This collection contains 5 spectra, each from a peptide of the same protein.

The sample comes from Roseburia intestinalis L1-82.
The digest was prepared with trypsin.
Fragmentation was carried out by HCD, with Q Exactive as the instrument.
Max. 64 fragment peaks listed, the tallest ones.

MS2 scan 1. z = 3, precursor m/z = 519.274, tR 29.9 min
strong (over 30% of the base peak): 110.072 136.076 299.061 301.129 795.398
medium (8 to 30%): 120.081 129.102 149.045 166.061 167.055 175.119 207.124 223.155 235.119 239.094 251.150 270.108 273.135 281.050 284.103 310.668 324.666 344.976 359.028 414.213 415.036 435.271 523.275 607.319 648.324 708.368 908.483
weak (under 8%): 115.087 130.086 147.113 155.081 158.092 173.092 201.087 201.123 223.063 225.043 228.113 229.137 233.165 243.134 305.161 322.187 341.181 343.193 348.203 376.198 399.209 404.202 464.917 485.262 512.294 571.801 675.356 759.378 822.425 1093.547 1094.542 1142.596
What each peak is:
110.07: imm(H)
120.08: imm(F)
136.08: imm(Y)
158.09: y1-NH3+
175.12: y1+
201.12: internal IS
207.12: internal PH-CO
223.16: internal HI-CO
235.12: internal PH
251.15: internal HI
273.14: a2+
301.13: b2+
305.16: y2-NH3+
322.19: y2+
324.67: b5++
348.20: internal HIP
414.21: b3+
435.27: y3+
464.92: y12+++
485.26: internal HIPH
523.28: y9++
571.80: y10++
607.32: y5+
648.32: b5+
708.37: y6+
795.40: y7+
908.48: y8+
1142.60: y10+
Peptide matches:
- YHIPHISTGDIFR 99%

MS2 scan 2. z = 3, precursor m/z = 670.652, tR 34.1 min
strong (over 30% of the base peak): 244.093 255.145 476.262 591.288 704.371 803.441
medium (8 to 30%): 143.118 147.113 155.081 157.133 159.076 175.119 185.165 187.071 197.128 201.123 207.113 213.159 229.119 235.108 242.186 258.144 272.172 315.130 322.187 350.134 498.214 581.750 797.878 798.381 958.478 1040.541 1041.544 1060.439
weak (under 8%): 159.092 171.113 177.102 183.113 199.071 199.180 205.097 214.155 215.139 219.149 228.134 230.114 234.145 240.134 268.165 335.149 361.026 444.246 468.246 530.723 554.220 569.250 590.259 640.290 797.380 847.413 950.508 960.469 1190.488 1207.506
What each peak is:
175.12: y1+
177.10: internal GF-CO
185.17: internal VL-CO
201.12: internal LD-CO
205.10: internal GF
213.16: internal VL
229.12: internal LD
242.19: b2+
244.09: internal QD
255.15: y2-NH3+
272.17: y2+
468.25: b4-NH3+
476.26: y4+
530.72: b9++
590.26: y15+++
591.29: y5+
704.37: y6+
803.44: y7+
950.51: y8+
1060.44: b9+
1190.49: b10-NH3+
1207.51: b10+
Peptide matches:
- IKQDDC(+57.02)ENGFVLDGFPR 99%

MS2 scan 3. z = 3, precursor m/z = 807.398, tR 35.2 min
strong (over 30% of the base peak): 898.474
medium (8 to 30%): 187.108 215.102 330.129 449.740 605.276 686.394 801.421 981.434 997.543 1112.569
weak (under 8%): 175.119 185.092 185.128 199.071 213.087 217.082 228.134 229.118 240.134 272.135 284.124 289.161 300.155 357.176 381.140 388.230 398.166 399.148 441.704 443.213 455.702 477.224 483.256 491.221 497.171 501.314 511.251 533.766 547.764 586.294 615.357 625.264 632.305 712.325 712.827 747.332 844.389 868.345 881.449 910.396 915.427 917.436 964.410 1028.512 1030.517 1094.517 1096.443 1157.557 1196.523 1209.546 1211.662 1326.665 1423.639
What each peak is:
175.12: y1+
185.09: internal PD-CO
185.13: internal AI
187.11: internal DV-CO
213.09: internal PD
215.10: internal DV
228.13: b2+
229.12: internal ID
272.14: y2-NH3+
284.12: internal PDA
289.16: y2+
300.16: internal AID
330.13: internal DVD
357.18: b3+
388.23: y3+
398.17: internal PDAN
443.21: internal IDVD
449.74: y8++
455.70: b7++
491.22: b8++
497.17: internal M(+15.99)DYA
501.31: y4+
511.25: internal PDANI
547.76: b9++
605.28: b10++
615.36: y5+
632.31: b5+
686.39: y6+
712.33: b12++
712.83: b12++ M+1
747.33: b6+
801.42: y7+
881.45: y8-NH3+
898.47: y8+
910.40: b7+
917.44: b8-CH4SO+
964.41: b8-NH3+
981.43: b8+
997.54: y9+
1030.52: b9-CH4SO+
1094.52: b9+
1112.57: y10+
1209.55: b10+
1326.67: y12+
1423.64: b12+
Peptide matches:
- INEKM(+15.99)DYAIDVDVPDANIVNR 99%

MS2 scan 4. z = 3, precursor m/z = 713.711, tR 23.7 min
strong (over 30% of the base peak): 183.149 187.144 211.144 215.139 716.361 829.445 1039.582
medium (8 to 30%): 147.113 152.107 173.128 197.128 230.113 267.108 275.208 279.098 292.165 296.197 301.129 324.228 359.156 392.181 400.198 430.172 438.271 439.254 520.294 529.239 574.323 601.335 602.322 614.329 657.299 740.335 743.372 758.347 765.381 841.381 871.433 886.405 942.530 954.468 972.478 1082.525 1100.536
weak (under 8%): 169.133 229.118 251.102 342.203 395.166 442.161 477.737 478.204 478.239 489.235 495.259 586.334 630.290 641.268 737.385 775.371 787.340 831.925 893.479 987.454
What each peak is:
147.11: y1+
183.15: internal PL-CO
187.14: a2+
197.13: b2-H2O+
211.14: internal PL
215.14: b2+
229.12: internal ID
230.11: internal QT
251.10: internal DY-CO
267.11: internal HE
275.21: y2+
279.10: internal DY
292.17: internal YK
296.20: b3-H2O+
301.13: internal YH
324.23: internal PLI
342.20: internal LID
359.16: internal EQT
392.18: internal IDY
395.17: internal HEQ
400.20: internal VYH
430.17: internal YHE
438.27: y3+
439.25: internal PLID
442.16: internal DYY
477.74: b8-H2O++
478.24: b8-H2O++ M+1
520.29: y8++
529.24: internal VYHE
586.33: a5+
601.34: y4+
602.32: internal PLIDY
614.33: b5+
716.36: y5+
743.37: b6+
765.38: internal PLIDYY
829.45: y6+
831.93: y13++
871.43: b7+
942.53: y7+
954.47: b8-H2O+
972.48: b8+
1039.58: y8+
1082.53: b9-H2O+
1100.54: b9+
Peptide matches:
- LTVYHEQTQPLIDYYKK 99%

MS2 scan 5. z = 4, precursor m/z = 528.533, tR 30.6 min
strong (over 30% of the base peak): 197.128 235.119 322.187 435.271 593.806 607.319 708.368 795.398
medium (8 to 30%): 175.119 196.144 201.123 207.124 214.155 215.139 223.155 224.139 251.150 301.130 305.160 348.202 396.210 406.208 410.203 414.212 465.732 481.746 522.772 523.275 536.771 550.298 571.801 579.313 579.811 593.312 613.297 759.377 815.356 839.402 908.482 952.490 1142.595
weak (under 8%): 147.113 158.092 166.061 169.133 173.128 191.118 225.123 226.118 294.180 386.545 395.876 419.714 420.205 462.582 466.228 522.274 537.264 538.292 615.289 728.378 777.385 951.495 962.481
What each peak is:
158.09: y1-NH3+
173.13: internal IS-CO
175.12: y1+
201.12: internal IS
207.12: internal PH-CO
214.16: a2+
223.16: internal HI-CO
224.14: b2-H2O+
225.12: b2-NH3+
235.12: internal PH
251.15: internal HI
301.13: internal YH
305.16: y2-NH3+
322.19: y2+
348.20: internal HIP
410.20: b4-H2O+
414.21: internal YHI
419.71: b7-H2O++
420.21: b7-NH3++
435.27: y3+
523.28: y9++
538.29: b5-H2O+
550.30: y4+
571.80: y10++
593.31: b10-H2O++
593.81: b10-NH3++
607.32: y5+
708.37: y6+
777.39: y7-H2O+
795.40: y7+
839.40: b7-NH3+
908.48: y8+
951.50: b8-H2O+
952.49: b8-NH3+
1142.60: y10+
Peptide matches:
- QIADKYHIPHISTGDIFR 99%

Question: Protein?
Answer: Adenylate kinase (adk, C7GCY3).

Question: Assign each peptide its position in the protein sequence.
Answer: QIADKYHIPHISTGDIFR (19-36), YHIPHISTGDIFR (24-36), IKQDDCENGFVLDGFPR (72-88), INEKMDYAIDVDVPDANIVNR (103-123), LTVYHEQTQPLIDYYKK (172-188).

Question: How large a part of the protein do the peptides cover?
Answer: 34% (73 of 214 residues).